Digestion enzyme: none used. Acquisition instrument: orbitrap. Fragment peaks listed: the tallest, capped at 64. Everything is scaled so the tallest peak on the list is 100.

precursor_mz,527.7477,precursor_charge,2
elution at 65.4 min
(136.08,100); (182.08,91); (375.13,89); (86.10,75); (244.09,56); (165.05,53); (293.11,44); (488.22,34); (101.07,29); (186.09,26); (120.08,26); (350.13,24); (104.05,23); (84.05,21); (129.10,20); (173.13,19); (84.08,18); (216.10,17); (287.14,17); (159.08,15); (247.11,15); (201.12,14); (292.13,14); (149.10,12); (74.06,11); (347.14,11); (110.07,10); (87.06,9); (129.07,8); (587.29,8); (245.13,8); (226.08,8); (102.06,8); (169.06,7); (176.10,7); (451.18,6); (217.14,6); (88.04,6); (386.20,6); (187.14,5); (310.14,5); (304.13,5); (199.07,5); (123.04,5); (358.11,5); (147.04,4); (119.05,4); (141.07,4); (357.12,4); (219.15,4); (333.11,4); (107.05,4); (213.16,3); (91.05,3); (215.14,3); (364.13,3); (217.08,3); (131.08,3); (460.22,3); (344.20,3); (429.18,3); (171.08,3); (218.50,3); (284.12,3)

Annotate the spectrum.
74.06 (Imm-T), 84.05 (Imm-E-H2O), 86.10 (Imm-L/I), 87.06 (a1), 101.07 (Imm-Q), 102.06 (Imm-E), 104.05 (Imm-M), 131.08 (TG-CO internal), 136.08 (Imm-Y), 141.07 (TG-H2O internal), 159.08 (TG internal), 173.13 (VT-CO internal), 182.08 (y1), 186.09 (GQ internal), 201.12 (VT internal), 213.16 (IV internal), 216.10 (a2), 217.14 (MI-CO internal), 226.08 (b2-H2O), 244.09 (b2), 245.13 (MI internal), 287.14 (TGQ internal), 292.13 (y2-H2O), 293.11 (y2-NH3), 310.14 (y2), 344.20 (MIV internal), 347.14 (a3), 350.13 (y3-NH3), 357.12 (b3-H2O), 358.11 (b3-NH3), 375.13 (b3), 386.20 (VTGQ internal), 451.18 (y4-NH3), 488.22 (b4), 587.29 (b5)

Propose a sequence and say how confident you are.
NEMIVTGQY [0.99]

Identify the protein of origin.
Large ribosomal subunit protein bL21m (MRPL21, Q7Z2W9), residues 84 to 92.